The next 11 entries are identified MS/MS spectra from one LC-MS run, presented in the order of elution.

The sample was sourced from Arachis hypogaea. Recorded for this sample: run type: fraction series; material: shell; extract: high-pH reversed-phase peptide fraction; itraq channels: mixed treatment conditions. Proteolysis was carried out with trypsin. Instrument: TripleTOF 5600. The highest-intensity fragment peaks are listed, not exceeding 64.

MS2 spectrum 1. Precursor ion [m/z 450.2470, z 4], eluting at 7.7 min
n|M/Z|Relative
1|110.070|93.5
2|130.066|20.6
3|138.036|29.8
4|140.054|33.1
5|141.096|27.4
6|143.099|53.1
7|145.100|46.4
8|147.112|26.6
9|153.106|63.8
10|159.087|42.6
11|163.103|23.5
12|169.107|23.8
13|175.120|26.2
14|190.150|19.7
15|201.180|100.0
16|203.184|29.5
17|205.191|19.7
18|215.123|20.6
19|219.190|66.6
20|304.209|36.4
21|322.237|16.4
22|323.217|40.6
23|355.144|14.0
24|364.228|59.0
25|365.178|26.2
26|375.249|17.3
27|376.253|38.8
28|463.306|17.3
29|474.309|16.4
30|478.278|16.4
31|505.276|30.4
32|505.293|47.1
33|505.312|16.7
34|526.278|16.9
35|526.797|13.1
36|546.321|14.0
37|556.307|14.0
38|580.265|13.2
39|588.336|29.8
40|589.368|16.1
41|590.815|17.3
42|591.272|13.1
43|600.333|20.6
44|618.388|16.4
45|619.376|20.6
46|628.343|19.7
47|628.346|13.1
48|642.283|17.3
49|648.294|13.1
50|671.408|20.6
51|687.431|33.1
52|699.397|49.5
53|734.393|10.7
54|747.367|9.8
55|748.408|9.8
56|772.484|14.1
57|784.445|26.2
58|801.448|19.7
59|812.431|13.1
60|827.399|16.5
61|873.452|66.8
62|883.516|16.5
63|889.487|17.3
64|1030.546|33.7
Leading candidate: [iTRAQ8plex]-AEIEVDDDK[iTRAQ8plex]R
How sure: 90%
Next best: none in contention
Formula: C62[13C]14H128N20[15N]2O27 | Monoisotopic mass: 1796.9730 Da | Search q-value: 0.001
Peak identities:
* 175.120 = y_1
* 304.209 = y_2(2+)
* 526.278 = y_6(2+)
* 590.815 = y_7(2+)
* 376.253 = b_1
* 505.293 = b_2
* 618.388 = b_3
* 812.431 = b_9(2+)

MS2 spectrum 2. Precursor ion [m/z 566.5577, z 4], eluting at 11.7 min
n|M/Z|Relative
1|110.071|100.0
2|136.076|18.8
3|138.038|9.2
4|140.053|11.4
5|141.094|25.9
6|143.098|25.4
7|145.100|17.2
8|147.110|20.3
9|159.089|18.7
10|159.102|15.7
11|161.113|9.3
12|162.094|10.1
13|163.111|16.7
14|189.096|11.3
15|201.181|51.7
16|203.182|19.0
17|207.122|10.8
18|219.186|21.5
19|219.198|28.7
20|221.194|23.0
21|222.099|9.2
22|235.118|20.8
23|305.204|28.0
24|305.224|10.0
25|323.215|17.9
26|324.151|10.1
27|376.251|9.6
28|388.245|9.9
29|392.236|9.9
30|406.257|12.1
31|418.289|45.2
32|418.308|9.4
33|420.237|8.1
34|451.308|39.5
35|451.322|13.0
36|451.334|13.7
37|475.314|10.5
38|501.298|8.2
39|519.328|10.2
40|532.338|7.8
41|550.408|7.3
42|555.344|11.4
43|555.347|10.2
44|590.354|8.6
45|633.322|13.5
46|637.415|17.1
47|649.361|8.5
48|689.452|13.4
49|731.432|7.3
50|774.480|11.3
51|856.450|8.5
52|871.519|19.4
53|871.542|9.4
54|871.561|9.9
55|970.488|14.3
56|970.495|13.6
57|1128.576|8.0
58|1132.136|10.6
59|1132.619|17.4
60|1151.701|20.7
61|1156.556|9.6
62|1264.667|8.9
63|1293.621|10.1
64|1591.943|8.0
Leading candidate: [iTRAQ8plex]-LHEGDNWHVPHSVK[iTRAQ8plex]
How sure: 99%
Next best: none in contention
Formula: C88[13C]14H155N29[15N]2O27 | Monoisotopic mass: 2262.2119 Da | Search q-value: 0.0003
Peak identities:
* 451.322 = y_1
* 637.415 = y_3
* 774.480 = y_4
* 871.519 = y_5
* 418.289 = b_1
* 555.347 = b_2
* 856.450 = b_5
* 970.488 = b_6
* 1156.556 = b_7
* 1293.621 = b_8
* 110.071 = Imm-H
* 159.089 = Imm-W

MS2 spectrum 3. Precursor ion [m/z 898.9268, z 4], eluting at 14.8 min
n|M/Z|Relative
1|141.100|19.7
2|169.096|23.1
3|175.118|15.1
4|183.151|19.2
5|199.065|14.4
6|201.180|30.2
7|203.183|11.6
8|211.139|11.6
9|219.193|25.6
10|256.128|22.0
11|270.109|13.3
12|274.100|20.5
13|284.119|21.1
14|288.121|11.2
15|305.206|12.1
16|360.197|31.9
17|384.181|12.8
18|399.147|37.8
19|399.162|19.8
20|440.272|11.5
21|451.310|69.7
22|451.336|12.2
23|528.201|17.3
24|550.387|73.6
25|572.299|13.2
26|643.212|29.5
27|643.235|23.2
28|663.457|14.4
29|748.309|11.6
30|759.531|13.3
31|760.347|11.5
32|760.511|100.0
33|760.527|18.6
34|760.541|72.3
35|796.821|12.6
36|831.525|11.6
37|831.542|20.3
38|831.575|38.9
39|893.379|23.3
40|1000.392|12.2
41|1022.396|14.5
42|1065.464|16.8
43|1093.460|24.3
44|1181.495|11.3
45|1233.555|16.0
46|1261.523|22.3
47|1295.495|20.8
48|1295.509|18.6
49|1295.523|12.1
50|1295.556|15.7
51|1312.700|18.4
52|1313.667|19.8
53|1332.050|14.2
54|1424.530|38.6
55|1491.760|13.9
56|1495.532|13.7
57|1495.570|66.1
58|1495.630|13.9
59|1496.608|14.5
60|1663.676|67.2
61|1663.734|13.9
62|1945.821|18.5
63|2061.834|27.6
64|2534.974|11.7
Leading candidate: [Acetyl]-SSADPEHREEDEAPAPADDEDTGAQVAPIVK[iTRAQ8plex]
How sure: 90%
Next best: none in contention
Formula: C143[13C]7H234N41[15N]O60 | Monoisotopic mass: 3591.6756 Da | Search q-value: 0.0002
Peak identities:
* 451.310 = y_1
* 550.387 = y_2
* 760.527 = y_4
* 831.575 = y_5
* 288.121 = b_3
* 1295.509 = b_11
* 1424.530 = b_12
* 1495.570 = b_13
* 748.309 = b_13(2+)
* 796.821 = b_14(2+)
* 1663.676 = b_15
* 2061.834 = b_19
* 2534.974 = b_24
* 1332.050 = b_25(2+)
* 270.109 = b_3-H2O
* 1022.396 = b_19-H2O(2+)

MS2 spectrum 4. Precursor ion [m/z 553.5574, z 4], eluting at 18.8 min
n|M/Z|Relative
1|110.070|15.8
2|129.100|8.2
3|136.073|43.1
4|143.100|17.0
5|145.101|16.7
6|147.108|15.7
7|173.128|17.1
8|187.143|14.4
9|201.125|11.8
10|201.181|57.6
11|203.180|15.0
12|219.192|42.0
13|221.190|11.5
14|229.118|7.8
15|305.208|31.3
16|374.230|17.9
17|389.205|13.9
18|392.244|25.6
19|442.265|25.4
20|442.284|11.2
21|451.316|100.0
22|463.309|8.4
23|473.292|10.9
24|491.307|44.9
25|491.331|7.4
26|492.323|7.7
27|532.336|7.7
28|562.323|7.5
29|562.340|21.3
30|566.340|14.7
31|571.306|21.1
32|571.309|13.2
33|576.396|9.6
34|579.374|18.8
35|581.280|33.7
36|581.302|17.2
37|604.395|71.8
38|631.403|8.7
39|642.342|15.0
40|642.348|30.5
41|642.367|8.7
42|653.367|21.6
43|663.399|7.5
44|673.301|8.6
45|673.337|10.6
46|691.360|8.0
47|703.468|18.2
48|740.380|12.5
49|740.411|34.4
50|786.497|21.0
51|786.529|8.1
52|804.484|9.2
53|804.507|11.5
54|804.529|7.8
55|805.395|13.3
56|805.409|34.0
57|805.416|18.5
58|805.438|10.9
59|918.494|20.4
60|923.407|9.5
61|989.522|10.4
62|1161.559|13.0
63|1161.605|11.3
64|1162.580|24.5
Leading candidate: [iTRAQ8plex]-HEAYLAGDIGTSLQK[iTRAQ8plex]
How sure: 99%
Next best: none in contention
Formula: C84[13C]14H159N25[15N]2O30 | Monoisotopic mass: 2210.2157 Da | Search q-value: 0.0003
Peak identities:
* 451.316 = y_1
* 579.374 = y_2
* 442.265 = b_1
* 571.309 = b_2
* 642.348 = b_3
* 805.416 = b_4
* 918.494 = b_5
* 989.522 = b_6
* 1161.605 = b_8
* 581.302 = b_8(2+)
* 562.340 = y_2-NH3
* 110.070 = Imm-H
* 136.073 = Imm-Y

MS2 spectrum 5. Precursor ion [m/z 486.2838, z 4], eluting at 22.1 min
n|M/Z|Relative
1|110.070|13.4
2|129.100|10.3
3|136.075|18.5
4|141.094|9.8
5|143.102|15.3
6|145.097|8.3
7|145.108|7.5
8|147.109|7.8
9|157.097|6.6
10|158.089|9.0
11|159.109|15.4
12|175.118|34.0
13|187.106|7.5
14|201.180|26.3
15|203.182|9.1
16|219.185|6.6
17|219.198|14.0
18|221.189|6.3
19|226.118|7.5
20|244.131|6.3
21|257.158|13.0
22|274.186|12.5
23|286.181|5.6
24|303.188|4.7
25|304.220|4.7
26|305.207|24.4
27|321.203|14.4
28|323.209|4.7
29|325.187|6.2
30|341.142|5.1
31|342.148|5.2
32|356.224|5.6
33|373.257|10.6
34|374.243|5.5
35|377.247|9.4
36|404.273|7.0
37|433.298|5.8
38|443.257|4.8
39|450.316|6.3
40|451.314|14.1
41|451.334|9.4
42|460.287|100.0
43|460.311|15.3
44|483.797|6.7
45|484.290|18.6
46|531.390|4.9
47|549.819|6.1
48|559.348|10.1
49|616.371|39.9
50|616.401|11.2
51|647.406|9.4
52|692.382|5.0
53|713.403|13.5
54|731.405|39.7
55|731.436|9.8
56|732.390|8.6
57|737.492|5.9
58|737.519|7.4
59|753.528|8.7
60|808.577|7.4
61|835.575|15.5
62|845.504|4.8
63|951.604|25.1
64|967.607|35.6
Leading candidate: [iTRAQ8plex]-K[iTRAQ8plex]VDM[Oxidation]LDGVSVVR
How sure: 99%
Next best: none in contention
Formula: C70[13C]14H148N22[15N]2O25S | Monoisotopic mass: 1941.1179 Da | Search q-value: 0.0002
Peak identities:
* 175.118 = y_1
* 274.186 = y_2
* 373.257 = y_3
* 460.287 = y_4
* 559.348 = y_5
* 616.371 = y_6
* 731.405 = y_7
* 737.519 = b_1
* 951.604 = b_3
* 549.819 = b_4(2+)
* 692.382 = b_7(2+)
* 257.158 = y_2-NH3
* 356.224 = y_3-NH3
* 443.257 = y_4-NH3
* 713.403 = y_7-H2O
* 808.577 = a_2
* 129.100 = internal-GV-CO
* 157.097 = internal-GV
* 187.106 = internal-VS

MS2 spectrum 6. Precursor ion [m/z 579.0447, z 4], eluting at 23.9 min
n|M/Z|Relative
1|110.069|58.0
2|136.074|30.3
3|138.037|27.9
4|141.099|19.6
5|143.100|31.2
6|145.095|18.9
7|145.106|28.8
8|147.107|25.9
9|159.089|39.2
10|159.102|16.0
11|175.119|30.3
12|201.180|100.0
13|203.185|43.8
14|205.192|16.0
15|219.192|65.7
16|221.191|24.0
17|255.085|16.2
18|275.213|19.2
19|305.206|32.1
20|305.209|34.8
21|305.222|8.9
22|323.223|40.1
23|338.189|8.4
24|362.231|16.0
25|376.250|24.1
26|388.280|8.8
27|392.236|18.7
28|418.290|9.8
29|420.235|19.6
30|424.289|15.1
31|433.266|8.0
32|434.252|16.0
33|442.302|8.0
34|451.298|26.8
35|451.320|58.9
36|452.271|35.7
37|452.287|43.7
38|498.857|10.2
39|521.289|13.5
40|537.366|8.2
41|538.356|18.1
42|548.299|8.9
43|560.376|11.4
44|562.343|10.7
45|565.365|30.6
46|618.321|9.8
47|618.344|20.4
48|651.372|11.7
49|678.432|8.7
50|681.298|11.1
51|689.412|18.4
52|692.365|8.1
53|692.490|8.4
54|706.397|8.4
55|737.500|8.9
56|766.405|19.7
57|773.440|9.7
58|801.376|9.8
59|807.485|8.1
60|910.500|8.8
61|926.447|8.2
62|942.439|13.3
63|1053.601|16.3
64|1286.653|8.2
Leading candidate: [iTRAQ8plex]-AFQDC[Carbamidomethyl]INSYGSDISK[iTRAQ8plex]
How sure: 90%
Next best: none in contention
Formula: C86[13C]14H157N25[15N]2O33S | Monoisotopic mass: 2312.1568 Da | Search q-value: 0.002
Peak identities:
* 451.320 = y_1
* 538.356 = y_2
* 910.500 = y_6
* 376.250 = b_1
* 651.372 = b_3
* 766.405 = b_4
* 926.447 = b_5
* 136.074 = Imm-Y

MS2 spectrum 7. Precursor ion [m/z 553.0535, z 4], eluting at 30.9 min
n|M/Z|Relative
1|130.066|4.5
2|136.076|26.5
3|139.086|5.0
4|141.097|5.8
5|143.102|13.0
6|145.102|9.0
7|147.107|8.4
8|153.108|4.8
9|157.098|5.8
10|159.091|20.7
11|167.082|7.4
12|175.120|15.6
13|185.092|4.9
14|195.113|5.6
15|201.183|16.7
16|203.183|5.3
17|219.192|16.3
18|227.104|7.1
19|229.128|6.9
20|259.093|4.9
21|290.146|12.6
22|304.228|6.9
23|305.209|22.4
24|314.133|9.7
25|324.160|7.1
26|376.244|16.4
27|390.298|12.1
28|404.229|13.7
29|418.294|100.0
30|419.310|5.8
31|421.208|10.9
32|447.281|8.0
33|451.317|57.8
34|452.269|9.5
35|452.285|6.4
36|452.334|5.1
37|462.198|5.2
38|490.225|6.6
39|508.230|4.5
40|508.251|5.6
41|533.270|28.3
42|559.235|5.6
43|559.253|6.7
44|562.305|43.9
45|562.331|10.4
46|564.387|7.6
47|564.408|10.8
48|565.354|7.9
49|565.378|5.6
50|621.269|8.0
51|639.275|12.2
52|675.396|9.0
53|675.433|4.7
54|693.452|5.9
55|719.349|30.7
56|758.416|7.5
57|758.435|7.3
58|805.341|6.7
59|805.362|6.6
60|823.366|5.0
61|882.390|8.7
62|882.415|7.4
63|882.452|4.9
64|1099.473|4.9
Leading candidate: [iTRAQ8plex]-IPPPESMPSFEEIK[iTRAQ8plex]
How sure: 90%
Next best: none in contention
Formula: C87[13C]14H161N21[15N]2O29S | Monoisotopic mass: 2208.1962 Da | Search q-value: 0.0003
Peak identities:
* 451.317 = y_1
* 564.408 = y_2
* 693.452 = y_3
* 418.294 = b_1
* 675.433 = y_3-H2O
* 390.298 = a_1
* 314.133 = internal-PES
* 421.208 = internal-PPPE
Likely interfering peptide: [iTRAQ8plex]-AADLTYWESAAR, 3+, precursor 553.28. Ions: y_1 175.120, y_5 533.270, b_4 675.396, y_6 719.349, y_7 882.415

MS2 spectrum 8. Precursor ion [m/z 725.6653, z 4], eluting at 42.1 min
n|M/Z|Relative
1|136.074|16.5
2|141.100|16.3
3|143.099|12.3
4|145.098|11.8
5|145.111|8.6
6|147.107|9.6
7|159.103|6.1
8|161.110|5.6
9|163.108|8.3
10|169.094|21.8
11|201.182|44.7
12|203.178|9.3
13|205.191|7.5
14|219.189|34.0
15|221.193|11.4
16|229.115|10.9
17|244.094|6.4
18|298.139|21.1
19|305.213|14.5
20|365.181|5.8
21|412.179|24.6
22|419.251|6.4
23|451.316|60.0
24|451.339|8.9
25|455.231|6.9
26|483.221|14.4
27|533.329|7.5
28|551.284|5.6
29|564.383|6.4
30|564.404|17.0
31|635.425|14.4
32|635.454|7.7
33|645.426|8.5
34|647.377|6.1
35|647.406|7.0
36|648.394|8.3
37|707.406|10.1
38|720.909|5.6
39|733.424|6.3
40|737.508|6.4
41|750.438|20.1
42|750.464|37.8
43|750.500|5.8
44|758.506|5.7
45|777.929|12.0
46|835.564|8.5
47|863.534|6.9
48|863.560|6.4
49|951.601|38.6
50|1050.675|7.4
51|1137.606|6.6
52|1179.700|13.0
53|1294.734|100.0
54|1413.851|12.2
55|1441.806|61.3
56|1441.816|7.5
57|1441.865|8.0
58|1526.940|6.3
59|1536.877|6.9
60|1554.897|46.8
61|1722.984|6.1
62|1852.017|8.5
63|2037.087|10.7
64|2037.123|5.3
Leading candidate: [iTRAQ8plex]-K[iTRAQ8plex]VDVEDFLPAENAIDAIK[iTRAQ8plex]
How sure: 99%
Next best: none in contention
Formula: C110[13C]21H215N30[15N]3O39 | Monoisotopic mass: 2898.6471 Da | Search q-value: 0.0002
Peak identities:
* 451.316 = y_1
* 564.404 = y_2
* 750.464 = y_4
* 863.560 = y_5
* 737.508 = b_1
* 951.601 = b_3
* 1050.675 = b_4
* 1179.700 = b_5
* 1294.734 = b_6
* 1441.816 = b_7
* 1554.897 = b_8
* 1722.984 = b_10
* 1852.017 = b_11
* 2037.123 = b_13
* 720.909 = y_11-H2O(2+)
* 1536.877 = b_8-H2O
* 298.139 = internal-PAE
* 412.179 = internal-PAEN
* 483.221 = internal-PAENA
* 305.213 = whole tag

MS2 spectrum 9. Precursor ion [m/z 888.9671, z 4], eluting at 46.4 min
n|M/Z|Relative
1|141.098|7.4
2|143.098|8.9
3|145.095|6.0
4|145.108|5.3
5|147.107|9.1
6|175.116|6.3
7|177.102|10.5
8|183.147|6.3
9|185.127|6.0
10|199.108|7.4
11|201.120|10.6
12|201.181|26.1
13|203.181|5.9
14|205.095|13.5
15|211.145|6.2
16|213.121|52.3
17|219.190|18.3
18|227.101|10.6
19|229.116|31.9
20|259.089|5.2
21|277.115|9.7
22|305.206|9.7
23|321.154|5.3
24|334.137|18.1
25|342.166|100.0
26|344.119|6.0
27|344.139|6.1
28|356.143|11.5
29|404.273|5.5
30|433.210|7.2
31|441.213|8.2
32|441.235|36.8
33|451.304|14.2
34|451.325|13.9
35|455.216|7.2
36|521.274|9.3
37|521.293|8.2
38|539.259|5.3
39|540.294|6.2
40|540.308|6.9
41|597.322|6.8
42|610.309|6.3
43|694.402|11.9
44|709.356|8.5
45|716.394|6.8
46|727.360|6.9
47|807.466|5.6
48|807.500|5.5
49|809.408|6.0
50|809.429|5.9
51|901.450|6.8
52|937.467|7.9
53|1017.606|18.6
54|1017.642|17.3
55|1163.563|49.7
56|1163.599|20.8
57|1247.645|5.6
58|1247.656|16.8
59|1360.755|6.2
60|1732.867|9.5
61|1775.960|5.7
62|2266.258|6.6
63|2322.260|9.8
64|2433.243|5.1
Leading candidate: [Acetyl]-AVEVVGFEMVQGPMDTGAEGGK[iTRAQ8plex]PILNEK[iTRAQ8plex]
How sure: 90%
Next best: none in contention
Formula: C142[13C]14H254N38[15N]2O49S2 | Monoisotopic mass: 3551.8465 Da | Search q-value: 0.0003
Peak identities:
* 451.325 = y_1
* 694.402 = y_3
* 807.500 = y_4
* 1017.642 = y_6
* 2322.260 = y_17
* 213.121 = b_2
* 342.166 = b_3
* 441.235 = b_4
* 540.308 = b_5
* 597.322 = b_6
* 2433.243 = y_18-NH3
* 185.127 = a_2
* 433.210 = internal-VGFE

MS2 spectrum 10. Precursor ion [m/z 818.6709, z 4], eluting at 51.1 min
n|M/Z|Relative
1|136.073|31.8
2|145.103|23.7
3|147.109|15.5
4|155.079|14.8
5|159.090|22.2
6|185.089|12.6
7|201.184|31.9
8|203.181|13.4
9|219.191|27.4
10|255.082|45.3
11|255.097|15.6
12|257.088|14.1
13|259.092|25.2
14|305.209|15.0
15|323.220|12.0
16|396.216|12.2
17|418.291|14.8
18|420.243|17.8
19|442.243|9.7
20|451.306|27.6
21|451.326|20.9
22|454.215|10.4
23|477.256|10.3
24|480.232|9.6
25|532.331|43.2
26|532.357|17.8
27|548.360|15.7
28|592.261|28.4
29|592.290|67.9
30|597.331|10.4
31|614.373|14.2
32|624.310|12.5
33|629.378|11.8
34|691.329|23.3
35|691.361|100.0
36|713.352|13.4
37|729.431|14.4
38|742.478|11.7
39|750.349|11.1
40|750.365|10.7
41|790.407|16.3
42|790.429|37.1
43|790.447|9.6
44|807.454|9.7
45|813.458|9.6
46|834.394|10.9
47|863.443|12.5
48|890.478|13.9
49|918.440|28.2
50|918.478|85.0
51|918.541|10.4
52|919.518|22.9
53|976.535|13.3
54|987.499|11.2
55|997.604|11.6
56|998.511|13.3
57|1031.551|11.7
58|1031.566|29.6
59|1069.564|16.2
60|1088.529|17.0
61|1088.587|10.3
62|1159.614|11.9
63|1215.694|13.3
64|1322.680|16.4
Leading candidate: [iTRAQ8plex]-DGDVVQIIAGAANDPSVWATEEDYK[iTRAQ8plex]
How sure: 99%
Next best: none in contention
Formula: C130[13C]14H223N35[15N]2O49 | Monoisotopic mass: 3270.6506 Da | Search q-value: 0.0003
Peak identities:
* 451.326 = y_1
* 614.373 = y_2
* 987.499 = y_5
* 1088.529 = y_6
* 420.243 = b_1
* 477.256 = b_2
* 592.290 = b_3
* 691.361 = b_4
* 790.429 = b_5
* 918.478 = b_6
* 1031.566 = b_7
* 1215.694 = b_9
* 136.073 = Imm-Y
* 159.090 = Imm-W

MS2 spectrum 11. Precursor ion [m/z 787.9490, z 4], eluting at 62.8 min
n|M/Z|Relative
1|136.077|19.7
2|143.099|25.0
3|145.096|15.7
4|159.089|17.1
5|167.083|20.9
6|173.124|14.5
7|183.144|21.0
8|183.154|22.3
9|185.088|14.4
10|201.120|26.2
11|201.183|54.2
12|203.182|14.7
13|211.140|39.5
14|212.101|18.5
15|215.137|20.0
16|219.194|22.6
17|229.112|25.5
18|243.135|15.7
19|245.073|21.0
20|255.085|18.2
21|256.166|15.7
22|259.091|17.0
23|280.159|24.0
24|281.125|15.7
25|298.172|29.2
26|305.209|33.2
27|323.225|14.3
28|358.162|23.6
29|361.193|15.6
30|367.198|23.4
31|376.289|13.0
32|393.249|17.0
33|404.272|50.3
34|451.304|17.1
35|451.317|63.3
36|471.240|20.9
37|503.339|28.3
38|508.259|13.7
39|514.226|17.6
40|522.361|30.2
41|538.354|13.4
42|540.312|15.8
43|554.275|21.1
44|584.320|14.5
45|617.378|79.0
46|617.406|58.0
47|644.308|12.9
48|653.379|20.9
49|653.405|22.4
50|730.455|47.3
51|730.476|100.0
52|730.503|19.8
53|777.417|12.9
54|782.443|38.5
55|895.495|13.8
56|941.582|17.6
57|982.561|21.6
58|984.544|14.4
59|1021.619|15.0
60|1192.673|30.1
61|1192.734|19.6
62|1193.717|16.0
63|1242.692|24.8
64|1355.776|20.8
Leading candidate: [iTRAQ8plex]-VVNIPNSMTILDELLPISIEMAK[iTRAQ8plex]
How sure: 90%
Next best: none in contention
Formula: C127[13C]14H242N32[15N]2O41S2 | Monoisotopic mass: 3147.7749 Da | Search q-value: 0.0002
Peak identities:
* 451.317 = y_1
* 522.361 = y_2
* 653.405 = y_3
* 782.443 = y_4
* 982.561 = y_6
* 1192.673 = y_8
* 653.379 = y_9(2+)
* 617.406 = b_3
* 730.476 = b_4
* 941.582 = b_6
* 1242.692 = b_9-H2O
* 1355.776 = b_10-H2O
* 376.289 = a_1
* 358.162 = internal-LDE
* 644.308 = internal-PNSMTI